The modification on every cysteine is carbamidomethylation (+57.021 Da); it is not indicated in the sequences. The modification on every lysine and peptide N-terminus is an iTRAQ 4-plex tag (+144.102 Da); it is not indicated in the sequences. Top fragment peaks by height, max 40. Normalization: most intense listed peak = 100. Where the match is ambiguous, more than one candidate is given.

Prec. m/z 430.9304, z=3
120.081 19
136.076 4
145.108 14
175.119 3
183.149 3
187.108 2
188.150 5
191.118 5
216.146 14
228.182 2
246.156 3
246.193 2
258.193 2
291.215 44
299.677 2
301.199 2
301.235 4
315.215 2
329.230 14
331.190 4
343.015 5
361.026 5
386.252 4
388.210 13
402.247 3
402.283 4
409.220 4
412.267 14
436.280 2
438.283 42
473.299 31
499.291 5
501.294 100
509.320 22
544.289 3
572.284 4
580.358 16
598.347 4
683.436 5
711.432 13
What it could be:
1. WGLPLAAFK [99%]
Mods: only the fixed ones | Formula: C59[13C]6H99N13[15N]2O12 | Monoisotopic mass: 1289.7740 Da | Precursor mass error: -3.6 ppm | Intensity explained: 73% | Backbone bonds with an ion: 8 of 8 | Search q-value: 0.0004 | Measured neutral mass: 1289.769 Da | Residues whose order the peaks leave open: none
Assigned peaks:
120.081 19 F immonium
136.076 4 unknown
145.108 14 tag ion
175.119 3 unknown
183.149 3 unknown
187.108 2 unknown
188.150 5 unknown
191.118 5 unknown
216.146 14 unknown
228.182 2 unknown
246.156 3 unknown
246.193 2 unknown
258.193 2 unknown
291.215 44 y1
299.677 2 unknown
301.199 2 unknown
301.235 4 unknown
315.215 2 unknown
329.230 14 unknown
331.190 4 b1
343.015 5 unknown
361.026 5 unknown
386.252 4 unknown
388.210 13 b2
402.247 3 unknown
402.283 4 unknown
409.220 4 unknown
412.267 14 unknown
436.280 2 unknown
438.283 42 y2
473.299 31 a3
499.291 5 unknown
501.294 100 b3
509.320 22 y3
544.289 3 unknown
572.284 4 unknown
580.358 16 y4
598.347 4 b4
683.436 5 a5
711.432 13 b5

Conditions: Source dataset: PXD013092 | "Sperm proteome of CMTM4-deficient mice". The sample under study is from Mus musculus. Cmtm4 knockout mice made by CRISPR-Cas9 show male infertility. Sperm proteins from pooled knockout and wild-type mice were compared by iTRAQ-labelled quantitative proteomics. Recorded for this sample: material: sperm; itraq mix: Cmtm4 knockout and wild type. The digesting enzyme was trypsin. Mass spectrometer: Q Exactive.